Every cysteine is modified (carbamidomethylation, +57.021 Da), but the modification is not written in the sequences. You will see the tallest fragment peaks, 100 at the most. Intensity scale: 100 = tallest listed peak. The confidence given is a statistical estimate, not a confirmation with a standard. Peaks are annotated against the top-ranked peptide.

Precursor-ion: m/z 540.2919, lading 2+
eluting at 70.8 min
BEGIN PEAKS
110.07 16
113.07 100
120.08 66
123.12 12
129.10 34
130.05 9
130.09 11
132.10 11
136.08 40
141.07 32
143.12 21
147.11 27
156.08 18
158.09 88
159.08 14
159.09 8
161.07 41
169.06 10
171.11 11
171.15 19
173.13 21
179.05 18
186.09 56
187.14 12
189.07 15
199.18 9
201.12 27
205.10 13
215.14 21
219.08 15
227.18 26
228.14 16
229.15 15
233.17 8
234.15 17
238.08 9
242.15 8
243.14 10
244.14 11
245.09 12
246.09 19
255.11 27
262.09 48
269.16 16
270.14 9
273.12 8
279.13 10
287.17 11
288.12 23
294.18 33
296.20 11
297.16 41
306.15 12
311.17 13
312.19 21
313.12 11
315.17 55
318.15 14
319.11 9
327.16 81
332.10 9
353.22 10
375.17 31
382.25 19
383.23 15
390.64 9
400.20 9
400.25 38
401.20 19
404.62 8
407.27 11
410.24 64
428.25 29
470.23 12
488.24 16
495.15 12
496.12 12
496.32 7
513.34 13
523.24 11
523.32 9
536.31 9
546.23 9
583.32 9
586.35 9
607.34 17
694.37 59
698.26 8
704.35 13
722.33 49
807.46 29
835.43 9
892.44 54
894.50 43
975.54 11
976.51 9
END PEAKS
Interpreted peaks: y1+ at 147.11, y2+ at 294.18, y3+ at 407.27, y4+ at 536.31, y5+ at 607.34, y6+ at 694.37, y7+ at 807.46, y8+ at 894.50, b2+ at 186.09, b3+ at 273.12, y1-H2O+ at 129.10, y1-NH3+ at 130.09, b2-NH3+ at 169.06, b3-H2O+ at 255.11, a2+ at 158.09, int(SAE) at 288.12, int(ISAE) at 401.20, immonium F at 120.08
Rank 1: NASISAEIFK 99%
Precursor error: +3.1 ppm | Cleavages seen: 8 of 9 | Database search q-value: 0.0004 | Protein: Cytidine monophosphate-N-acetylneuraminic acid hydroxylase (cmah, Q6GML1) | Position in protein: 444-453 | Taxon: Danio rerio | Precursor neutral mass: 1078.569 Da | Cleavage: one end was not made by the enzyme | Order not shown by the fragments: N1-A2

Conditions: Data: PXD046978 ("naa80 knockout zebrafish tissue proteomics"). The origin of the sample is Danio rerio. Experimental condition: material: gut; genotype: wild type. Digestion was done with trypsin. Fragment spectra were generated by HCD and measured on Orbitrap Exploris 480.